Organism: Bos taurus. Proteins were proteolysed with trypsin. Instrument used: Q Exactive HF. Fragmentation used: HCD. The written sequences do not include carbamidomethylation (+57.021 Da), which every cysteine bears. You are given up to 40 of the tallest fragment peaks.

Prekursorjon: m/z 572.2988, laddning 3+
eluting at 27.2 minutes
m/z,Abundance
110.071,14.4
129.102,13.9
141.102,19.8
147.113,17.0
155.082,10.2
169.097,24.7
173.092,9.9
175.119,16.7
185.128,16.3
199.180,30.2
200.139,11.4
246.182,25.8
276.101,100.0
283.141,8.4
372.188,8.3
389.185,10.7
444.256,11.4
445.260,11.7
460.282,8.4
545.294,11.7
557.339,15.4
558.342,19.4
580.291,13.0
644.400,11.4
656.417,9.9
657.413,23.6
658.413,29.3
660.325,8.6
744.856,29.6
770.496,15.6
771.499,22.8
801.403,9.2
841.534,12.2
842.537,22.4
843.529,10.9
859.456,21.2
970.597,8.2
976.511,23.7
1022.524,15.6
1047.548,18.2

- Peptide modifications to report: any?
  None to report.

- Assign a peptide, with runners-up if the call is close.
  1) LIDVDHYAKDEVAAR | secure

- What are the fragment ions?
  175.119,y1
545.294,y5
660.325,y6
859.456,y8
1022.524,y9
580.291,y10^2
744.856,y13^2
801.403,y14^2
199.180,a2
110.071,immonium H

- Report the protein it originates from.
  Spectrin alpha chain, non-erythrocytic 1 (SPTAN1, A0A3Q1N827), residues 638 to 652.